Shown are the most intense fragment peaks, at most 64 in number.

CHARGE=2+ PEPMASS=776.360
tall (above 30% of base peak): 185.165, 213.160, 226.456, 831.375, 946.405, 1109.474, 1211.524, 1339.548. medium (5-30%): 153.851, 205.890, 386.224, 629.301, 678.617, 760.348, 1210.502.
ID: IVETYDAMNEGGPR
Probability correct: 99%
Elemental formula: C65H102N18O24S; Monoisotopic mass: 1550.7035 Da; Matched intensity: 71%; Order not shown by the fragments: I1-V2, N9-R14
Peak labels:
185.165	a2
213.160	b2
629.301	y6
760.348	y7
831.375	y8
946.405	y9
1109.474	y10
1210.502	y11
1339.548	y12

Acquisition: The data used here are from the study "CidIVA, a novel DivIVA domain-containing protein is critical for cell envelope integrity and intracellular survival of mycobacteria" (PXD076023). Sample conditions: organism: Mycobacterium smegmatis; material: cell lysate immunoprecipitate; treatment: anti-FLAG pull-down; time: 12 h growth. The digestion used trypsin. The peptide ions were fragmented by HCD; the mass spectrometer was orbitrap.